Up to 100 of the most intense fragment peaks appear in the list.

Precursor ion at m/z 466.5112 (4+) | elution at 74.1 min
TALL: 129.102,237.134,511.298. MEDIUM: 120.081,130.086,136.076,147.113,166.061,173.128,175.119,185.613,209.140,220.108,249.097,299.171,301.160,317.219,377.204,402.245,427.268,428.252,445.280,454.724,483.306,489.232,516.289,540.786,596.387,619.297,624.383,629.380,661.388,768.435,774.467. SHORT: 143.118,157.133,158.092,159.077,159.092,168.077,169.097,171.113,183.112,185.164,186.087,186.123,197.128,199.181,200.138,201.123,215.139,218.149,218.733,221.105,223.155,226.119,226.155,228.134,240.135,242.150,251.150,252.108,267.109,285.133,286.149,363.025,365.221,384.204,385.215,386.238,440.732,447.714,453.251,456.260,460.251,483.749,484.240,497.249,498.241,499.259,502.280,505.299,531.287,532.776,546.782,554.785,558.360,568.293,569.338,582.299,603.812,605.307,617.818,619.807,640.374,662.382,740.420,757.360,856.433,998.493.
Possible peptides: {"VHFKNTHEVAAAIQGLK": "99%"}
Formula: C84H135N25O23 | Calculated mass: 1862.0163 Da | Error: -0.3 ppm | Backbone bonds with an ion: 10 of 16 | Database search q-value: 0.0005 | Precursor neutral mass: 1862.016 Da
Matched peaks: 120.081 = Imm-F, 129.102 = y1-H2O, 130.086 = y1-NH3, 147.113 = y1, 209.140 = a2, 237.134 = b2, 242.150 = internal VAA, 299.171 = internal IQG, 317.219 = y3, 384.204 = b3, 386.238 = y8++, 427.268 = y9-NH3++, 428.252 = y4-NH3, 445.280 = y4, 497.249 = b8++, 546.782 = b9++, 558.360 = y5, 582.299 = b10++, 617.818 = b11++, 740.420 = y14++
Further peaks fit a co-eluting peptide: RGSPLLIGVKTEK (3+, m/z 466.62): 301.160 = b3, 377.204 = y3, 505.299 = y4, 511.298 = b5, 624.383 = b6, 661.388 = y6, 774.467 = y7

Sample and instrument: Digest: trypsin. Spectra were recorded on Q Exactive using HCD fragmentation.